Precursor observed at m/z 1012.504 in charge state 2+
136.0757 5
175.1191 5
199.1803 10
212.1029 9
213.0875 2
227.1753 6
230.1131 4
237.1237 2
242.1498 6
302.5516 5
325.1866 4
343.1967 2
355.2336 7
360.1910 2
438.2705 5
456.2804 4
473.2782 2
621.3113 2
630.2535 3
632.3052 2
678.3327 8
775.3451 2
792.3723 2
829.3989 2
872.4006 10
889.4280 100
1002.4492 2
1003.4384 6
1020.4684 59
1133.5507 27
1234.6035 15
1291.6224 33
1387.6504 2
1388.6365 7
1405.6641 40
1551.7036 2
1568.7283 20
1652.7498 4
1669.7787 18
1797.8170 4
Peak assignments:
| m/z | ion |
|---|---|
| 175.1191 | y1 +R |
| 621.3113 | y5 |
| 678.3327 | y6 +G |
| 792.3723 | y7 +N |
| 889.4280 | y8 +P |
| 1020.4684 | y9 +M |
| 1133.5507 | y10 +I |
| 1234.6035 | y11 +T |
| 1291.6224 | y12 +G |
| 1405.6641 | y13 +N |
| 1568.7283 | y14 +Y |
| 1669.7787 | y15 +T |
| 227.1753 | b2 +IL |
| 355.2336 | b3 +Q |
| 456.2804 | b4 +T |
| 775.3451 | y7-NH3 |
| 872.4006 | y8-NH3 |
| 1003.4384 | y9-NH3 |
| 1387.6504 | y13-H2O |
| 1388.6365 | y13-NH3 |
| 1551.7036 | y14-NH3 |
| 1652.7498 | y15-NH3 |
| 438.2705 | b4-H2O |
| 199.1803 | a2 |
| 212.1029 | int(PN) |
| 230.1131 | int(QT) |
| 242.1498 | int(LQ) |
| 325.1866 | int(LQT-H2O) |
| 343.1967 | int(LQT) |
| 136.0757 | Imm-Y |
Sequences that fit:
1) ILQTYNGTIMPNGGQNFR, 99%
Elemental formula: C88H138N26O27S
Calculated monoisotopic mass: 2022.9945 Da
Share of listed intensity explained: 94%
Backbone bonds with an ion: 13 of 17
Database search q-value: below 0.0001
Source protein: RNA-binding post-transcriptional regulator csx1 (KK1_004485, A0A151STW6)
Position in protein: 121-138
Protein's organism: Cajanus cajan
Precursor neutral mass: 2022.993 Da

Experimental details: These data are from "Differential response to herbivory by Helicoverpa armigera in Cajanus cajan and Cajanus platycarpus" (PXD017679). Sample from Cajanus cajan. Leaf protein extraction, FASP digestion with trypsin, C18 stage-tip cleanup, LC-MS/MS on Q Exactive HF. The sample: material: leaf. Proteolysis: trypsin. For these measurements the instrument was Q Exactive HF.